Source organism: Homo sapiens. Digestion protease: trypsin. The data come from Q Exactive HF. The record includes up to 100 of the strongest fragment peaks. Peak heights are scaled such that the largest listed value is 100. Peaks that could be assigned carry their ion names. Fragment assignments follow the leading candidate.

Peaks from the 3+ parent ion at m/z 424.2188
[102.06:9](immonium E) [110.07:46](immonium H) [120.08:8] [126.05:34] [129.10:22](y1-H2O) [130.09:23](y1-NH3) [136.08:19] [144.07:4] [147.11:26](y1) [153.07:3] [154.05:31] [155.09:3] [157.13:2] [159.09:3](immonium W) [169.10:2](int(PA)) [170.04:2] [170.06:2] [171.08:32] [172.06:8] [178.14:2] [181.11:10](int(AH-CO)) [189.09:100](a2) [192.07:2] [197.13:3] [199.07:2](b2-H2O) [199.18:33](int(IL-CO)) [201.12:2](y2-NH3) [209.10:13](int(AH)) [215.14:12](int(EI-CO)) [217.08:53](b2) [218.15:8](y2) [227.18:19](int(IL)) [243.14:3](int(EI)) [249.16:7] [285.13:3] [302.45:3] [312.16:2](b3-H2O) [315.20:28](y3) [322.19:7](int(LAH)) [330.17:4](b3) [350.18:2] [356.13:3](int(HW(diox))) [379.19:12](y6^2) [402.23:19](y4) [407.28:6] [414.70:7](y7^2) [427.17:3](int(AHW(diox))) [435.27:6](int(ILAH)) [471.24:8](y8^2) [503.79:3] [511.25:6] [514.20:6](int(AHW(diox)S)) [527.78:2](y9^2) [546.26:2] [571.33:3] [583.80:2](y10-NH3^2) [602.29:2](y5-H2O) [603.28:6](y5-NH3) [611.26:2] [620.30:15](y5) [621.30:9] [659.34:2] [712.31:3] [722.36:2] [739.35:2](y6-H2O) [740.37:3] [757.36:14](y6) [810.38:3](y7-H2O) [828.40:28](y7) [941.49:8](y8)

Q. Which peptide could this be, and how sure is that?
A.
#1 SEILAHW(diox)SPAK: strong

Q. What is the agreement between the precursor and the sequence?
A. Since the calculated m/z is 424.2191, the error works out to -0.6 ppm.

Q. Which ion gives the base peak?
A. What appears at m/z 189.09 is a2, namely the first 2 residues (SE), charge 1+, minus CO.

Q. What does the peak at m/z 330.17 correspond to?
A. The peak at m/z 330.17 is the ion b3, which here means the first 3 residues (SEI), charge 1+.